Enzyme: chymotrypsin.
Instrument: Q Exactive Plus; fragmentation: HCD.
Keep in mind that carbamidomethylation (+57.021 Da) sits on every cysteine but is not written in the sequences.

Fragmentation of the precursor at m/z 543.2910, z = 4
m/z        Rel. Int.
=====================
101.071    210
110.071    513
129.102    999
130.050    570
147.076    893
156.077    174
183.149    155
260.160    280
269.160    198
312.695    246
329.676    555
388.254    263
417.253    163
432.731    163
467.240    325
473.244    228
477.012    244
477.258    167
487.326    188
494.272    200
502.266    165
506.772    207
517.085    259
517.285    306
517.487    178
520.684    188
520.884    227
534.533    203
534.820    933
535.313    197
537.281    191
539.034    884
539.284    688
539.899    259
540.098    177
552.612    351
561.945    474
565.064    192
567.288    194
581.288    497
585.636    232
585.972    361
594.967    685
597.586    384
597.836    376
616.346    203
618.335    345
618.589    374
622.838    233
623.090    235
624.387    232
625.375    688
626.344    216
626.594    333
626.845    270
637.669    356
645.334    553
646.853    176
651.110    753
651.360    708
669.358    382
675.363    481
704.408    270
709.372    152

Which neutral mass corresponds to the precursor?
A neutral mass of 2169.135 Da follows from (m/z − 1.00728) × 4.

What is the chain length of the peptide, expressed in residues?
The peptide has 18 residues.

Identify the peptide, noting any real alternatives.
VRMRDLSSSEKQEHVKLQ
Conf.: 0.99

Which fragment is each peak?
y1 at 147.076; y2 at 260.160; y3 at 388.254; y4 at 487.326; y5 at 624.387; y5++ at 312.695; y12+++ at 467.240; b5++ at 329.676; b8++ at 473.244; b10++ at 581.288; b11++ at 645.334; b12++ at 709.372; b14+++ at 561.945; b15+++ at 594.967; b16+++ at 637.669; b17+++ at 675.363; y1-NH3 at 130.050; y7-NH3++ at 432.731; parent-NH3++++ at 539.034; int. EHVK at 494.272; imm. Q at 101.071; imm. H at 110.071; parent-NH3++++ isotope at 539.284

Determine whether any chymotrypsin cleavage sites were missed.
The peptide has 2, after L6 and L17.

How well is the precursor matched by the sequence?
The error is +1.1 ppm, given a calculated m/z of 543.2904.

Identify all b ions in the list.
b5, b8, b10, b11, b12, b14, b15, b16 and b17.